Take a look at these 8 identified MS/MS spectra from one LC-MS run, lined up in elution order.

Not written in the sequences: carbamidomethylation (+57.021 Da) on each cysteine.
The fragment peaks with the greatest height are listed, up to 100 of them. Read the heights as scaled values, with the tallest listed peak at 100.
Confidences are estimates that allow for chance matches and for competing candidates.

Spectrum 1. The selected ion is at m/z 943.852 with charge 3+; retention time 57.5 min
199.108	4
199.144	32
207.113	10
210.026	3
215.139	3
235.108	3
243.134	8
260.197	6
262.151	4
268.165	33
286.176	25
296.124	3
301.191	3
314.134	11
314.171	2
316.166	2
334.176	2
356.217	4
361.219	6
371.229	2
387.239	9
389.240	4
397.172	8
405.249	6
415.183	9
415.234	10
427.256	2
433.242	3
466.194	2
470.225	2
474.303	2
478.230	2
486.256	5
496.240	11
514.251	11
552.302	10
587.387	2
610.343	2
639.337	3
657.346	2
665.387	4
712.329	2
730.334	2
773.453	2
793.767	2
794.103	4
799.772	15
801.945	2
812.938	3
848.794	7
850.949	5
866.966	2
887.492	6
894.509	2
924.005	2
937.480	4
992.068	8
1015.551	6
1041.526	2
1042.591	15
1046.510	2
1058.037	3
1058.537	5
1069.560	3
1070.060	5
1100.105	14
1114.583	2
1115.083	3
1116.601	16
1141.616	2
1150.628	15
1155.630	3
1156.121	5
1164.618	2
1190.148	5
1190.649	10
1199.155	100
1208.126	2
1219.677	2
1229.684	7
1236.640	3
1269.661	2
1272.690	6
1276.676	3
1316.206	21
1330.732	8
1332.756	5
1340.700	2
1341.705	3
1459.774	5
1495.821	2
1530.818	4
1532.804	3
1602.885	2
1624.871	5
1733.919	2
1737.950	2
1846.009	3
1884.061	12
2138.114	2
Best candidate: VVSFPTDTVPALAVRPENSALIYELK
Conf.: confident
Modified residues: none | Elemental formula: C130H209N31O39 | Backbone bonds with an ion: 15 of 25 | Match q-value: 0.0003 | Organism: Synechocystis sp.
Peak annotations: 260.197: y2 | 389.240: y3 | 552.302: y4 | 665.387: y5 | 1276.676: y11 | 1602.885: y14 | 801.945: y14^2 | 1884.061: y17 | 992.068: y18^2 | 1042.591: y19^2 | 1100.105: y20^2 | 1150.628: y21^2 | 1199.155: y22^2 | 1272.690: y23^2 | 848.794: y23^3 | 1316.206: y24^2 | 199.144: b2 | 286.176: b3 | 433.242: b4 | 1114.583: b11 | 371.229: y3-H2O | 1141.616: y21-H2O^2 | 1190.148: y22-H2O^2 | 1190.649: y22-NH3^2 | 268.165: b3-H2O | 415.234: b4-H2O | 405.249: a4 | 199.108: internal PT | 207.113: internal SF-CO | 215.139: internal EL-CO | 235.108: internal SF | 243.134: internal EL | 296.124: internal PTD-H2O | 314.134: internal PTD | 316.166: internal VSF-H2O | 334.176: internal VSF | 415.183: internal PTDT | 514.251: internal PTDTV

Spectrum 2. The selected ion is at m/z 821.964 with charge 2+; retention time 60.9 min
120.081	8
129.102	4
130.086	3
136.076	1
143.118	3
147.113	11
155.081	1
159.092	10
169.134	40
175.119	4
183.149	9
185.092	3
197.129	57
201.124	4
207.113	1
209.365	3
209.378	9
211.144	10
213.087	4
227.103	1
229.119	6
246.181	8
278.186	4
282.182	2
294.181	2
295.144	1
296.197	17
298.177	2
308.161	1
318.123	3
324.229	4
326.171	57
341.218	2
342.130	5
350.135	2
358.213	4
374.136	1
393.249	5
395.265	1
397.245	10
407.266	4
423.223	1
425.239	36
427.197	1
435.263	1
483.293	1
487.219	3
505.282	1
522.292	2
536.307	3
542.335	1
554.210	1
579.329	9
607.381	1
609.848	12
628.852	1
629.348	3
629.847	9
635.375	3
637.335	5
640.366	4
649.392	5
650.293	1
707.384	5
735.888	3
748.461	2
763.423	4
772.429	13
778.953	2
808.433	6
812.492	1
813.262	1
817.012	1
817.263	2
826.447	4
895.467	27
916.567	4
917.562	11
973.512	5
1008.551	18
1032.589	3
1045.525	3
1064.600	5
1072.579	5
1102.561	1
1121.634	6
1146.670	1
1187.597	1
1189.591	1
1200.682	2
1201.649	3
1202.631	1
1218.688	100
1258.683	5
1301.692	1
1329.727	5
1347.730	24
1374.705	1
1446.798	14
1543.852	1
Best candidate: VPVEPLLSTQWFVK
Conf.: confident
Modified residues: none | Elemental formula: C80H123N17O20 | Backbone bonds with an ion: 13 of 13 | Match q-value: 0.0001 | Organism: Synechocystis sp.
Peak annotations: 147.113: y1 | 246.181: y2 | 393.249: y3 | 579.329: y4 | 707.384: y5 | 808.433: y6 | 895.467: y7 | 1008.551: y8 | 1121.634: y9 | 1218.688: y10 | 609.848: y10^2 | 1347.730: y11 | 1446.798: y12 | 1543.852: y13 | 772.429: y13^2 | 197.129: b2 | 296.197: b3 | 425.239: b4 | 522.292: b5 | 635.375: b6 | 748.461: b7 | 1064.600: b10 | 129.102: y1-H2O | 130.086: y1-NH3 | 1200.682: y10-H2O | 1329.727: y11-H2O | 763.423: y13-H2O^2 | 278.186: b3-H2O | 169.134: a2 | 397.245: a4 | 607.381: a6 | 183.149: internal PL-CO | 201.124: internal LS | 211.144: internal PL | 227.103: internal EP | 229.119: internal VE | 308.161: internal PVE-H2O | 324.229: internal PLL | 326.171: internal PVE | 423.223: internal PVEP | 536.307: internal PVEPL | 640.366: internal PLLSTQ | 649.392: internal PVEPLL | 120.081: imm(F) | 159.092: imm(W)

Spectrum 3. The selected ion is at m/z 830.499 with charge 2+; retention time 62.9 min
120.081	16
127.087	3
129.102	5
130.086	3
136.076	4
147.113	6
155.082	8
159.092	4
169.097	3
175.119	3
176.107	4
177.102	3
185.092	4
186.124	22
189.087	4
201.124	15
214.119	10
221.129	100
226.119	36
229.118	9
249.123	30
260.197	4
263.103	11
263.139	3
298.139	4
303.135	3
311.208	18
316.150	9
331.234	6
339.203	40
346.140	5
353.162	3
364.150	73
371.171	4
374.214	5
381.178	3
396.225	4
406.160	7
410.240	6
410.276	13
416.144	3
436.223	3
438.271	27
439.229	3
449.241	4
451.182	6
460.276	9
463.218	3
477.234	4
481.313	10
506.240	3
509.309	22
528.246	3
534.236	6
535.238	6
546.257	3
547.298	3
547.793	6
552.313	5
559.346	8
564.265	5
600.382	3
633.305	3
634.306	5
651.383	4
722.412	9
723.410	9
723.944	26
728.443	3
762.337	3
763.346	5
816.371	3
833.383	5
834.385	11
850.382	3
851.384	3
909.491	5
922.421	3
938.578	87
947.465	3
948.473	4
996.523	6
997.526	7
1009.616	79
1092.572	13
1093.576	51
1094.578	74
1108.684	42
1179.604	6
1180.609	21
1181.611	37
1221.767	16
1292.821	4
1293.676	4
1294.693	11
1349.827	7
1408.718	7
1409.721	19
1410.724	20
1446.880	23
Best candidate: NVPGALVAPLQLLAQR
Conf.: confident
Modified residues: none | Elemental formula: C75H130N22O20 | Backbone bonds with an ion: 10 of 15 | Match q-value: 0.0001 | Organism: Synechocystis sp.
Peak annotations: 175.119: y1 | 374.214: y3 | 600.382: y5 | 728.443: y6 | 938.578: y8 | 1009.616: y9 | 1108.684: y10 | 1221.767: y11 | 1349.827: y13 | 1446.880: y14 | 723.944: y14^2 | 214.119: b2 | 439.229: b5 | 552.313: b6 | 651.383: b7 | 186.124: a2 | 226.119: internal PGA | 339.203: internal PLQ | 410.240: internal APLQ | 438.271: internal PGALV | 509.309: internal PGALVA

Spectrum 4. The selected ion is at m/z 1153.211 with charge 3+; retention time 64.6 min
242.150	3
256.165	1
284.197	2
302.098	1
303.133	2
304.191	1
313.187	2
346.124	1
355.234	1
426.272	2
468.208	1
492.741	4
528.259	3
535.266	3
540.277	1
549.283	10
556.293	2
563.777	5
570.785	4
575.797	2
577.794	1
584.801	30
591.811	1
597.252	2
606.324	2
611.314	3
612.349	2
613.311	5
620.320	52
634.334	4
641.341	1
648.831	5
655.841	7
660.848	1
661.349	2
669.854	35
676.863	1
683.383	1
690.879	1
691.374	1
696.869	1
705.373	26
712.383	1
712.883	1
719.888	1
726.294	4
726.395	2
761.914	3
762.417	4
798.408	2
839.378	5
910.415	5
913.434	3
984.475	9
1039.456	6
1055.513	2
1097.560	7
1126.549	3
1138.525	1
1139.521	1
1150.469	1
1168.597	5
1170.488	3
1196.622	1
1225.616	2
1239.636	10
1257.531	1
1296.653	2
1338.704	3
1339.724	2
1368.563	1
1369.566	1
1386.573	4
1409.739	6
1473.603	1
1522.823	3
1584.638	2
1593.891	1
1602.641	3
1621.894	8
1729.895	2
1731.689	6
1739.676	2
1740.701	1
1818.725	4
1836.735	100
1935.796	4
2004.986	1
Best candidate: VQRLDADDAIAAVALVPPSGEEELAEMSESEES
Conf.: probable
Modified residues: none | Elemental formula: C144H233N37O59S | Backbone bonds with an ion: 13 of 32 | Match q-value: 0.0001 | Organism: Synechocystis sp.
Peak annotations: 1739.676: y16 | 1836.735: y17 | 1935.796: y18 | 612.349: b5 | 683.383: b6 | 798.408: b7 | 913.434: b8 | 984.475: b9 | 492.741: b9^2 | 1097.560: b10 | 549.283: b10^2 | 1168.597: b11 | 584.801: b11^2 | 1239.636: b12 | 620.320: b12^2 | 1338.704: b13 | 669.854: b13^2 | 1409.739: b14 | 705.373: b14^2 | 1522.823: b15 | 761.914: b15^2 | 1621.894: b16 | 346.124: y3-H2O | 1818.725: y17-H2O | 540.277: b10-H2O^2 | 575.797: b11-H2O^2 | 611.314: b12-H2O^2 | 660.848: b13-H2O^2 | 1593.891: a16 | 242.150: internal AAV | 256.165: internal AIA | 284.197: internal VAL | 302.098: internal DAD | 313.187: internal AAVA | 355.234: internal IAAV | 468.208: internal PPSGE | 597.252: internal PPSGEE | 661.349: b13-H2O^2 iso1 | 762.417: b15^2 iso1

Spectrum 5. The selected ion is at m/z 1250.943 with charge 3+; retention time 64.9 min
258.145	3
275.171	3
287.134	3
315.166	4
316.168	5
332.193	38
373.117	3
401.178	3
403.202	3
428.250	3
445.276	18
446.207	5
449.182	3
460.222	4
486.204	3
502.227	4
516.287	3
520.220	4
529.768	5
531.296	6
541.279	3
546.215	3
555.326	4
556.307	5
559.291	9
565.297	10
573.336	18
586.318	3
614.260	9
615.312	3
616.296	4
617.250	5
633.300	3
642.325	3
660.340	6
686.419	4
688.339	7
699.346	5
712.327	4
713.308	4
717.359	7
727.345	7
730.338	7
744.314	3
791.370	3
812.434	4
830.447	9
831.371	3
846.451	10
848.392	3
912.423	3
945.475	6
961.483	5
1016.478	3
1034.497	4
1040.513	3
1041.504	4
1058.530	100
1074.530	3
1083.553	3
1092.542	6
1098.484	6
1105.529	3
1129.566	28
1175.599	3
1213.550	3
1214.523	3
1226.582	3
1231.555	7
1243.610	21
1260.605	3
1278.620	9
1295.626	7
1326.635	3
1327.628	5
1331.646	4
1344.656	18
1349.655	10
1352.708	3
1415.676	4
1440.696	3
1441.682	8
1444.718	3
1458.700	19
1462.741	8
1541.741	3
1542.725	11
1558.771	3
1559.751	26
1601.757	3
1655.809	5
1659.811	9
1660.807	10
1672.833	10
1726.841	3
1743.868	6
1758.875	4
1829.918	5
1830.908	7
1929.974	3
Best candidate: MIASGVTGIDFWAINTDSQALTNTNAPDCIQIGQK
Conf.: confident
Modified residues: only the fixed ones | Elemental formula: C161H256N44O55S2 | Backbone bonds with an ion: 27 of 34 | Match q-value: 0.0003 | Organism: Synechocystis sp.
Peak annotations: 275.171: y2 | 332.193: y3 | 445.276: y4 | 573.336: y5 | 686.419: y6 | 846.451: y7 | 961.483: y8 | 1058.530: y9 | 529.768: y9^2 | 1129.566: y10 | 1243.610: y11 | 1344.656: y12 | 1458.700: y13 | 1559.751: y14 | 1672.833: y15 | 1743.868: y16 | 316.168: b3 | 403.202: b4 | 460.222: b5 | 559.291: b6 | 660.340: b7 | 717.359: b8 | 830.447: b9 | 945.475: b10 | 1092.542: b11 | 1278.620: b12 | 1349.655: b13 | 1462.741: b14 | 258.145: y2-NH3 | 315.166: y3-NH3 | 428.250: y4-NH3 | 556.307: y5-NH3 | 1040.513: y9-H2O | 1041.504: y9-NH3 | 1226.582: y11-NH3 | 1327.628: y12-NH3 | 1440.696: y13-H2O | 1441.682: y13-NH3 | 1541.741: y14-H2O | 1542.725: y14-NH3 | 1655.809: y15-NH3 | 1726.841: y16-NH3 | 541.279: b6-H2O | 642.325: b7-H2O | 699.346: b8-H2O | 812.434: b9-H2O | 1074.530: b11-H2O | 1260.605: b12-H2O | 1331.646: b13-H2O | 1444.718: b14-H2O | 1558.771: b15-H2O | 1659.811: b16-H2O | 1660.807: b16-NH3 | 531.296: a6 | 287.134: internal SQA | 373.117: internal PDC | 401.178: internal NTNA | 449.182: internal DFW | 486.204: internal PDCI | 520.220: internal DFWA | 614.260: internal PDCIQ | 727.345: internal PDCIQI

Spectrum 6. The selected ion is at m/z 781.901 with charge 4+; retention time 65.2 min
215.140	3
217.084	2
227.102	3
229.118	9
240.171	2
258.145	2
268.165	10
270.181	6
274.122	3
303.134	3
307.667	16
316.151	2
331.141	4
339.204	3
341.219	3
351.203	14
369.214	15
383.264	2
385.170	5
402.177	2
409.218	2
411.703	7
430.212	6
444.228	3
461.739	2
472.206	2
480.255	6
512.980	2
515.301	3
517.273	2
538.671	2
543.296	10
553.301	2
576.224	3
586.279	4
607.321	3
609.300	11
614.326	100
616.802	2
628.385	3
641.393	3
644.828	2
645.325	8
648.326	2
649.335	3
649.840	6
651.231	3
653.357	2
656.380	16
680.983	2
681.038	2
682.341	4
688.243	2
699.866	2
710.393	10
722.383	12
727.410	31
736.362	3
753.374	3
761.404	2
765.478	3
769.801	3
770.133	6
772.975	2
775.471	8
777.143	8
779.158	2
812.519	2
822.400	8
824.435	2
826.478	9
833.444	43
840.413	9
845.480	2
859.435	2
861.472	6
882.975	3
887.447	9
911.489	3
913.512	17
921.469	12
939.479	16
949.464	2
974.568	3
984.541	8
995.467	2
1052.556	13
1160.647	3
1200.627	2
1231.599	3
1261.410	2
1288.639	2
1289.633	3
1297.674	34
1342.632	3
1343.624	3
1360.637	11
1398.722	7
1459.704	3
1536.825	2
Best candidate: GVLCLLSDSTNAEVPGITPSEASVIPNLDR
Conf.: confident
Modified residues: only the fixed ones | Elemental formula: C133H222N36O48S | Backbone bonds with an ion: 16 of 29 | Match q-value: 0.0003 | Organism: Synechocystis sp.
Peak annotations: 517.273: y4 | 614.326: y5 | 307.667: y5^2 | 727.410: y6 | 826.478: y7 | 913.512: y8 | 984.541: y9 | 1200.627: y11 | 1297.674: y12 | 649.335: y12^2 | 1398.722: y13 | 699.866: y13^2 | 833.444: y16^2 | 882.975: y17^2 | 270.181: b3 | 430.212: b4 | 543.296: b5 | 656.380: b6 | 1231.599: b12 | 1360.637: b13 | 1459.704: b14 | 824.435: y16-H2O^2 | 1342.632: b13-H2O | 1343.624: b13-NH3 | 515.301: a5 | 628.385: a6 | 215.140: internal IT | 217.084: internal SE | 229.118: internal EV | 258.145: internal ASV | 268.165: internal PGI | 274.122: internal LC | 316.151: internal LSD | 369.214: internal PGIT | 385.170: internal PSEA | 472.206: internal PSEAS | 553.301: internal PGITPS

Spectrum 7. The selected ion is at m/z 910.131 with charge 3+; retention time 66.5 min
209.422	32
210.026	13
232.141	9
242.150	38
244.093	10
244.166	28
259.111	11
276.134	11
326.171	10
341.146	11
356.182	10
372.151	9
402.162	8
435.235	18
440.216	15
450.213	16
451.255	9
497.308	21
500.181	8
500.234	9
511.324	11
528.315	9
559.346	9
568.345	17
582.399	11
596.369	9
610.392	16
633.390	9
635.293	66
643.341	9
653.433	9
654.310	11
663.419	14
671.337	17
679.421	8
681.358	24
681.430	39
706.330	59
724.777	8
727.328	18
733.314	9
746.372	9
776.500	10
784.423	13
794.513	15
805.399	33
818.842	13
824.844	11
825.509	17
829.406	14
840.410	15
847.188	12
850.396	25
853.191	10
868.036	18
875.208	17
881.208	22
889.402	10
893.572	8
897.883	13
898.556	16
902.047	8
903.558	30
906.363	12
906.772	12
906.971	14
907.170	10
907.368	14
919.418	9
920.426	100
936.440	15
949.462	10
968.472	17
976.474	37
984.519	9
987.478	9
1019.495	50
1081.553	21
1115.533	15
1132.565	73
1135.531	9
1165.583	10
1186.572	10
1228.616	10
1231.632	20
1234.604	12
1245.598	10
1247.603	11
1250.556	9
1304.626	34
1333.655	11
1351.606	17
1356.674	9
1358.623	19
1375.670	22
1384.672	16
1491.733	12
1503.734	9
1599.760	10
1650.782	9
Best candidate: SGALNEVLAQTQGDIVGVFDADANVPK
Conf.: probable
Modified residues: none | Elemental formula: C118H190N32O42 | Backbone bonds with an ion: 10 of 26 | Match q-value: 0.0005 | Organism: Synechocystis sp.
Peak annotations: 244.166: y2 | 528.315: y5 | 643.341: y6 | 829.406: y8 | 976.474: y9 | 1132.565: y11 | 1231.632: y12 | 671.337: b7 | 784.423: b8 | 1384.672: b14 | 1115.533: y11-NH3 | 654.310: b7-NH3 | 1356.674: a14

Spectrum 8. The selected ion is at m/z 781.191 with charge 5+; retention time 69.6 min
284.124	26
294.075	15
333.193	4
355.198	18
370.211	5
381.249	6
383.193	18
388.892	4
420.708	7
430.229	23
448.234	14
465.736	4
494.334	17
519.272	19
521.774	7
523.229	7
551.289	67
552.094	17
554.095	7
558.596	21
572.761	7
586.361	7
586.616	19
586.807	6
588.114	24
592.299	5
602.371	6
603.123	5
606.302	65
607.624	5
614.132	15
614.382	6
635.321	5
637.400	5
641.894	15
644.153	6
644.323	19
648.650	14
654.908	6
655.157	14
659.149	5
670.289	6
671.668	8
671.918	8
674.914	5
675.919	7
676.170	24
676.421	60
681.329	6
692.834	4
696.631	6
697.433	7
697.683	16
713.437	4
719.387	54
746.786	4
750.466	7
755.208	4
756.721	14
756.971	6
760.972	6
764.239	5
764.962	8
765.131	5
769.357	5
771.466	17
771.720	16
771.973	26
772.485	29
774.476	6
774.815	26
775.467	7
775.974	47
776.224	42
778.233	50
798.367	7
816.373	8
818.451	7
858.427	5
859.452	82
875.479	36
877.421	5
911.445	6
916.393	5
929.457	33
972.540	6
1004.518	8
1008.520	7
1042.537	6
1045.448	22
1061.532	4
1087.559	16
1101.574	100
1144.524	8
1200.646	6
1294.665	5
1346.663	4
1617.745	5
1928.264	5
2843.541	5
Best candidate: LISDGDVSAAISCAFSGTNIHALMGIGAAPEGVISAAAMR
Conf.: probable
Modified residues: only the fixed ones | Elemental formula: C166H273N47O55S3 | Backbone bonds with an ion: 12 of 39 | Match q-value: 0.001 | Organism: Synechocystis sp.
Peak annotations: 448.234: y4 | 519.272: y5 | 606.302: y6 | 719.387: y7 | 818.451: y8 | 875.479: y9 | 1004.518: y10 | 1101.574: y11 | 551.289: y11^2 | 586.807: y12^2 | 858.427: b9 | 929.457: b10 | 1042.537: b11 | 911.445: b10-H2O | 284.124: internal PEG | 383.193: internal PEGV

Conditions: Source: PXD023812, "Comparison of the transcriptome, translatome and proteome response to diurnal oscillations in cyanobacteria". organism=Synechocystis sp. PCC 6803 substr. GT-I. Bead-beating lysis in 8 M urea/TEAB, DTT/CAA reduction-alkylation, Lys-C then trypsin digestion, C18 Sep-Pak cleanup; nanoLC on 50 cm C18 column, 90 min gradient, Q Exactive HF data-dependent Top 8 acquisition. Experimental condition: strain: PCC 6803 substrain GT-I; material: cells; medium: BG-11; setting: turbidostat photobioreactor, artificial day-night light regime, 7% CO2. The enzyme used for digestion was trypsin. Instrument: Q Exactive HF; fragmentation: HCD.